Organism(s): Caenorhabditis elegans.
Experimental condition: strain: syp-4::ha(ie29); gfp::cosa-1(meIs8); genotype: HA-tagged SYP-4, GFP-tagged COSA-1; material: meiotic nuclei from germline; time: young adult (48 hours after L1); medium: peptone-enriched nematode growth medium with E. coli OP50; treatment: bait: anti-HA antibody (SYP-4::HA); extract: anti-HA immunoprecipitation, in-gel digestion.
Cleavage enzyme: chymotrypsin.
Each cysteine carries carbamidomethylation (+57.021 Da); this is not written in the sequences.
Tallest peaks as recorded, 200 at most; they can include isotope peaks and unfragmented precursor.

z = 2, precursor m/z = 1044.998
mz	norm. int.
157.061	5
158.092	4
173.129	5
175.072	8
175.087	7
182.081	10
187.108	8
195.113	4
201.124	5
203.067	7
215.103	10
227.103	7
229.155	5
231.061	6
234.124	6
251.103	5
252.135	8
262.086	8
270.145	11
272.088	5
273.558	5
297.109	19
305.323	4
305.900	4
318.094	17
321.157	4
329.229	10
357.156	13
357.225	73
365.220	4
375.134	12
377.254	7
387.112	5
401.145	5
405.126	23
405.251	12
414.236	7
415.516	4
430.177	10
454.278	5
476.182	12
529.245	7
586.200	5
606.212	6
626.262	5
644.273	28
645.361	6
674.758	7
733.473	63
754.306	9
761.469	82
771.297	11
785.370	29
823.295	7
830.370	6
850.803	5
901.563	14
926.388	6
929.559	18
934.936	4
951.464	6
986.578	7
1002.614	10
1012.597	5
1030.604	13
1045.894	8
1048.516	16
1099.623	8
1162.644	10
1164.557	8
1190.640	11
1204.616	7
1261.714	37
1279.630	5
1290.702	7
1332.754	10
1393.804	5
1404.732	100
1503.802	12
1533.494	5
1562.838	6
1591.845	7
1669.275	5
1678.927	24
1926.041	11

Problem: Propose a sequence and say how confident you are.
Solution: SLRPPPLPATCVDVSSDDY (confident)

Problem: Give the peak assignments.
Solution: {"182.081": "y1+", "297.109": "y2+", "586.200": "y5+", "201.124": "b2+", "357.225": "b3+", "454.278": "b4+", "761.469": "b7+", "929.559": "b9+", "1030.604": "b10+", "1190.640": "b11+", "645.361": "b12++", "1404.732": "b13+", "1503.802": "b14+", "1012.597": "b10-H2O+", "173.129": "a2+", "329.229": "a3+", "733.473": "a7+", "901.563": "a9+", "1002.614": "a10+", "1162.644": "a11+", "252.135": "int(PAT-H2O)", "270.145": "int(PAT)", "318.094": "int(SDD)", "375.134": "int(CVD)", "405.126": "int(SSDD)", "405.251": "int(PPPL)", "430.177": "int(PATC)", "476.182": "int(TCVD)", "529.245": "int(PATCV)", "644.273": "int(PATCVD)"}